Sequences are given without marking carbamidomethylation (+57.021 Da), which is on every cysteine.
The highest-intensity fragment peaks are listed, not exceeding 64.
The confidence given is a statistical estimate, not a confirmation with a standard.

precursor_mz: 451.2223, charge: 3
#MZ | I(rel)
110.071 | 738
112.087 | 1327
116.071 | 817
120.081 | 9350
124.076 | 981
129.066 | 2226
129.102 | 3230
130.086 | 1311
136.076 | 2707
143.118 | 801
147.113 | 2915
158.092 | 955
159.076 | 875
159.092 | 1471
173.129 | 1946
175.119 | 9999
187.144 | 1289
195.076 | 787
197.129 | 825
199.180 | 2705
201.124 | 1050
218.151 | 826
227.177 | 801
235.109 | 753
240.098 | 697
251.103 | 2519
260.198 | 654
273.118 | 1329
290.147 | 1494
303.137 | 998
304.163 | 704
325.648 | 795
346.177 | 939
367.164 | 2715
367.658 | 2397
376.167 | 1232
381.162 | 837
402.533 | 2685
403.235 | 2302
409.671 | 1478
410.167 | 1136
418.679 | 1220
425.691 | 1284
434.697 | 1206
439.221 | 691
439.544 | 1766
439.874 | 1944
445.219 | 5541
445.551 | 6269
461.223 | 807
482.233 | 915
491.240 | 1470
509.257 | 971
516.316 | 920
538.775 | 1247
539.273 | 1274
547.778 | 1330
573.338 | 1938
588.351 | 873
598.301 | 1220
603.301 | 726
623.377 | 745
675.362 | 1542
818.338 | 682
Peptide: EQLIQEGLLDR and a calcium ion in place of two protons (+37.947 Da), position not fixed by the fragments (90%)
Annotated peaks: {"175.119": "y1+", "445.551": "parent-NH3+++", "445.219": "parent-H2O+++", "403.235": "y3+", "573.338": "y5+", "290.147": "y2+", "491.240": "y8++", "547.778": "y9++", "273.118": "y2-NH3+", "112.087": "imm(R-NH3)", "425.691": "y7-H2O++", "539.273": "y9-NH3++", "538.775": "y9-H2O++", "434.697": "y7++", "158.092": "y1-NH3+", "516.316": "y4+", "482.233": "y8-H2O++", "603.301": "y10-NH3++", "240.098": "b2-H2O+", "818.338": "b7-H2O+"}

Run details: Organism: Homo sapiens. Enzyme used for proteolysis: trypsin. Fragmentation: HCD; instrument: Orbitrap Fusion Lumos.